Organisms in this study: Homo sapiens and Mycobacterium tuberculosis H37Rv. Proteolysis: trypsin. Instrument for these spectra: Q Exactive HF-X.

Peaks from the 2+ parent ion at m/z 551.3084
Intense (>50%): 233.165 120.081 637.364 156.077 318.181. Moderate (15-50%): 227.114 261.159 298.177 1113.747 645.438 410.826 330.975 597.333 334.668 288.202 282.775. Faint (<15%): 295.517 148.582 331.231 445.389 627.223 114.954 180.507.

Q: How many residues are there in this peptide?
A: Peptide length = 10 residues.

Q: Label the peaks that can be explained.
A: 156.077 [y1 +H], 227.114 [y2 +A], 637.364 [y6], 261.159 [b2 +LF], 318.181 [b3 +G], 233.165 [a2], 298.177 [PTV internal], 120.081 [Imm-F]

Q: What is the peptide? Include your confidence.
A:
1. LFGFPTVIAH [99%]

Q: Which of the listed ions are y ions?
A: y1, y2 and y6.

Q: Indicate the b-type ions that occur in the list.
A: b2 and b3.

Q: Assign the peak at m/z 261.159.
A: Peak m/z 261.159 -> b2: the first 2 residues (LF), charge 1+.